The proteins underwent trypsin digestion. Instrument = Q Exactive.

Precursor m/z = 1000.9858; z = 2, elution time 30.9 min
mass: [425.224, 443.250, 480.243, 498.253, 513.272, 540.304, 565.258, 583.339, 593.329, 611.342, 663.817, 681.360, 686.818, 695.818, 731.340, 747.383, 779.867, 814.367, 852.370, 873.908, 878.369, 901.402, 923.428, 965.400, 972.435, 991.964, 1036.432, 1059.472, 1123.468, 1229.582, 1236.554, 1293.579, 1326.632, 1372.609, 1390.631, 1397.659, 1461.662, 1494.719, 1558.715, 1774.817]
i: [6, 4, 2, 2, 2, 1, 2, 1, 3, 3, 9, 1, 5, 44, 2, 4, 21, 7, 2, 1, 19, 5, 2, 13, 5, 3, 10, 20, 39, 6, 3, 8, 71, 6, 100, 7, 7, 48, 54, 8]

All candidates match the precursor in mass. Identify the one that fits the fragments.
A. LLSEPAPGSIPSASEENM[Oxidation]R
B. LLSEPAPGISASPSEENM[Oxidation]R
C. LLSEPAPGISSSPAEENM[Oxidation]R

B.

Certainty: very high
What each peak is: y13 1390.631, y13-CH4SO 1326.632, y15 1558.715, y15-CH4SO 1494.719, y13(2+) 695.818, y10 1123.468, y15(2+) 779.867, y10-CH4SO 1059.472, y7 878.369, y8 965.400, y9 1036.432, y13-CH4SO(2+) 663.817, y17 1774.817, y12 1293.579, y14 1461.662, y14-CH4SO 1397.659, y7-CH4SO 814.367, y13-H2O 1372.609, y12-CH4SO 1229.582, y9-CH4SO 972.435, y8-CH4SO 901.402, y13-H2O(2+) 686.818, b4 443.250, b6-H2O 593.329, b6 611.342, y11 1236.554, y14(2+) 731.340, b5 540.304